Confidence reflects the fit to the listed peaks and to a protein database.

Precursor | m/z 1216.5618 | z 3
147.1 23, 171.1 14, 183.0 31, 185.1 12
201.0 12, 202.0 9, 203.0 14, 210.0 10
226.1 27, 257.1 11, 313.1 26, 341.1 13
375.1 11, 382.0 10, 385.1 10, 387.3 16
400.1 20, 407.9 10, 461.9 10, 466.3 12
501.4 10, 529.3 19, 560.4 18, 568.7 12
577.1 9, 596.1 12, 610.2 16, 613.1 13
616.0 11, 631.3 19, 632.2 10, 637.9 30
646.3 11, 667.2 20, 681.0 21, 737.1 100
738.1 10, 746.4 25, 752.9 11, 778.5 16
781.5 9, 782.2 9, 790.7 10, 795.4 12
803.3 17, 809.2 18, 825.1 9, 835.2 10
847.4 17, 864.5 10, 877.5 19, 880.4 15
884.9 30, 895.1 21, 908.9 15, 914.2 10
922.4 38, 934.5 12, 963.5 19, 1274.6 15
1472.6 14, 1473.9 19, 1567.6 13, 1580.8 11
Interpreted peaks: 226.1 = b(2), 313.1 = b(3), 341.1 = b(6)^2+, 387.3 = y(3), 461.9 = b(8)^2+, 529.3 = y(9)^2+, 610.2 = b(5), 631.3 = y(5), 632.2 = y(5) isotope, 637.9 = y(11)^2+, 737.1 = y(13)^2+, 746.4 = y(6), 809.2 = b(7), 835.2 = y(15)^2+, 847.4 = y(7), 922.4 = b(8), 1274.6 = y(11), 1472.6 = y(13), 1580.8 = b(16)
Suggested sequence: (pyro)-QNSC(cam)HAQLDTVGGAGTPQSSPVPTC(cam)GPLTDEDVIR
Match confidence: 90%
Modified residues: cyclisation to pyroglutamate on the N-terminus, carbamidomethylation on C4 and carbamidomethylation on C25; Formula: C150H239N45O57S2; Calculated monoisotopic mass: 3646.6628 Da; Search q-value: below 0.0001; Species: Mus musculus

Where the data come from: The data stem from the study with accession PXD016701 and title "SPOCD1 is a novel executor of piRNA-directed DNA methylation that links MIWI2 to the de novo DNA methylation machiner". The analysed material came from Mus musculus. Experimental condition: material: foetal testis; time: embryonic day 16.5; genotype: wild type; treatment: benzonase; extract: anti-HA immunoprecipitation. For digestion, trypsin was used. MS2 spectra: HCD, acquired on Orbitrap Fusion Lumos. Fragments were measured at unit resolution, so match them within 0.5 m/z.